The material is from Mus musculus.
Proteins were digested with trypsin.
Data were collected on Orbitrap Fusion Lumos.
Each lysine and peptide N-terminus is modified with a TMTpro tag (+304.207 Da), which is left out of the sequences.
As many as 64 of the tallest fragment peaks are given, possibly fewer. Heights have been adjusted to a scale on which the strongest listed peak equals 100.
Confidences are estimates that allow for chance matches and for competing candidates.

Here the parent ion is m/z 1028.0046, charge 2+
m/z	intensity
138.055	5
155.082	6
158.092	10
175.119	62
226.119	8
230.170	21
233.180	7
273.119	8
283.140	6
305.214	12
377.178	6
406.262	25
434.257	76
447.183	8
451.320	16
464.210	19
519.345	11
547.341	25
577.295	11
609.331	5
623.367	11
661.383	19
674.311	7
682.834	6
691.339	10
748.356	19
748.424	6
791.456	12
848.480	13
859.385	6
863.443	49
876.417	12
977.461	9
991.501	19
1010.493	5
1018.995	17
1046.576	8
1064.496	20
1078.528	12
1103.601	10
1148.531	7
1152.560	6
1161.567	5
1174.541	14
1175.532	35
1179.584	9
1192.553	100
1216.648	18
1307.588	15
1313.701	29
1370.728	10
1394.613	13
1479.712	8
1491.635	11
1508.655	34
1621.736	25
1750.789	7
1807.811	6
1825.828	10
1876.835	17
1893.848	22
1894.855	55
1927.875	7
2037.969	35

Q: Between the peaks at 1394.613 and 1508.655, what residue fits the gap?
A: Subtraction gives 114.042, which matches the residue mass of asparagine (N) (114.043).

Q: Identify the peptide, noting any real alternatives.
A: EINSDQSTQGNISSDR (confidence 90%)

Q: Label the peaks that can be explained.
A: y1-NH3 (158.092), y1 (175.119), y2-NH3 (273.119), intact tag (305.214), y3 (377.178), a1 (406.262), b1 (434.257), y4-NH3 (447.183), y4 (464.210), a2 (519.345), b2 (547.341), y5 (577.295), b3 (661.383), y6-NH3 (674.311), y6 (691.339), y7 (748.356), y8-NH3 (859.385), b5 (863.443), y8 (876.417), y9 (977.461), b6 (991.501), precursor-H2O 2+ (1018.995), y10 (1064.496), b7 (1078.528), b8-H2O (1161.567), y11-H2O (1174.541), y11-NH3 (1175.532), b8 (1179.584), y11 (1192.553), y12 (1307.588), y13 (1394.613), y14-NH3 (1491.635), y14 (1508.655), y15 (1621.736)